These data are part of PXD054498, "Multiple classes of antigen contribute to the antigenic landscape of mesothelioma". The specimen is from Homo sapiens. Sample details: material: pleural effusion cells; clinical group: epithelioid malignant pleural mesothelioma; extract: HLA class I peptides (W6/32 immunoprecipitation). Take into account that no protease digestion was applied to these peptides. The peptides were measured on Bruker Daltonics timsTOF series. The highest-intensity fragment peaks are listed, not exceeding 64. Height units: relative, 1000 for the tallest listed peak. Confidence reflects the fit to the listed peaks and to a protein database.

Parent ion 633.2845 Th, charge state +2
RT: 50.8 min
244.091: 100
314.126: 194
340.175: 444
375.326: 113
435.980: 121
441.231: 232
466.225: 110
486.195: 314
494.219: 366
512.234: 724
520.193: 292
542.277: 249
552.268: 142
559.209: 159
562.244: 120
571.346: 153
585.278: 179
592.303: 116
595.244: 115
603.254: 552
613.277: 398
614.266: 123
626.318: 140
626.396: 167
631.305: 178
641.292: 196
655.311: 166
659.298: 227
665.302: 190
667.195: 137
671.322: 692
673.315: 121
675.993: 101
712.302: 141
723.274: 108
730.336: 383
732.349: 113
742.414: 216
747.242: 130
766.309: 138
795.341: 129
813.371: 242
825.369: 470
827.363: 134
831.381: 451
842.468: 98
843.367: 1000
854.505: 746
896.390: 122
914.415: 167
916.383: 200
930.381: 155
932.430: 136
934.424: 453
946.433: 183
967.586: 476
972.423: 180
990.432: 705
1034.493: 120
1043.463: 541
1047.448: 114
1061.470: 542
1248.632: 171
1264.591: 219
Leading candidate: TETPLEGDFAW, probability 0.99
Modifications: none; Monoisotopic mass: 1264.5612 Da; Error: -5.3 ppm; Cleavages seen: 6 of 10; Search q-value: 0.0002; Taxon: Homo sapiens; Order not shown by the fragments: T1-T3, P4-L5, G7-D8
Identified fragments:
internal ETPL	441.23
internal PLEGD	512.23
b5	542.28
y5	595.24
internal PLEGDF	659.30
b6	671.32
b8	843.37
y8	934.42
b9-H2O	972.42
b9	990.43
b10-H2O	1043.46
b10	1061.47